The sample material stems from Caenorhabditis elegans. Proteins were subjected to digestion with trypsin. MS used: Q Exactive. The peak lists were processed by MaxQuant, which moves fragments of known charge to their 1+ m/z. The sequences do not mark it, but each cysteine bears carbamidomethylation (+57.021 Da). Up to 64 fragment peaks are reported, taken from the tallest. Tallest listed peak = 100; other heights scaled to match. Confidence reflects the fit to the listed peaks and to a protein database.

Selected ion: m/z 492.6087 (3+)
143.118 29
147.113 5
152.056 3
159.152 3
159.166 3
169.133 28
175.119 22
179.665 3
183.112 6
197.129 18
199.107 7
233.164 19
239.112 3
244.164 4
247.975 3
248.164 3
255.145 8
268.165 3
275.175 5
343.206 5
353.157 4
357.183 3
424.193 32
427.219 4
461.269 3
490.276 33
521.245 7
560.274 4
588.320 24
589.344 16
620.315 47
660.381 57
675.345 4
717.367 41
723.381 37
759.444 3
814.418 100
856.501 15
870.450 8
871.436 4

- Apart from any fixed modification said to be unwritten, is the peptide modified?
  No.

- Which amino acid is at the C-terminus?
  Arginine (R).

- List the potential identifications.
  THNAPVPVAVFAPR
Confidence: 99%

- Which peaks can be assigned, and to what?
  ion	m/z
int(PV-CO)	169.133
y1	175.119
int(PV)	197.129
b2	239.112
y2-NH3	255.145
int(APV)	268.165
y3	343.206
b3	353.157
b4	424.193
y4	490.276
b5	521.245
y5	589.344
b6	620.315
y6	660.381
b7	717.367
y7	759.444
y8	856.501
b9-NH3	870.450

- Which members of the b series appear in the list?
  b2, b3, b4, b5, b6 and b7.

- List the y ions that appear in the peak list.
  y1, y3, y4, y5, y6, y7 and y8.

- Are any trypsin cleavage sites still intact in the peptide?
  None present.

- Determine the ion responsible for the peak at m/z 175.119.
  m/z 175.119 is y1: the last residue (R), charge 1+.